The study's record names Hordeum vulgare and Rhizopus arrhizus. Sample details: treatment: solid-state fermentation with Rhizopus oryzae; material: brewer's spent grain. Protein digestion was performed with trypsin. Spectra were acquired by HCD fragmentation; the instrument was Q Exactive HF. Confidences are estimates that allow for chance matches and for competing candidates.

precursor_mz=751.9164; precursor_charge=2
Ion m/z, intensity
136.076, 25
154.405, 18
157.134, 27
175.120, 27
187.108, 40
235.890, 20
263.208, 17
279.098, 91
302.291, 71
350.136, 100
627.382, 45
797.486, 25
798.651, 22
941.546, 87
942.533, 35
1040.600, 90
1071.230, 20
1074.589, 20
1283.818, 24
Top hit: YDAIVGSGIPILER
Match probability: 0.99
PTMs: none; Calculated monoisotopic mass: 1501.8140 Da; Mass error: +2.8 ppm; Explained intensity: 61%; Backbone bonds with an ion: 7 of 13; From protein: GTP cyclohydrolase II (G6F51_002372, A0A9P6XDH9); Location: 423-436; Protein's organism: Rhizopus oryzae
Fragment ions: y1 +R = 175.12; y5 = 627.38; y7 +GI = 797.49; y9 +GS = 941.55; y10 +V = 1040.60; b2 +YD = 279.10; b3 +A = 350.14; imm(Y) = 136.08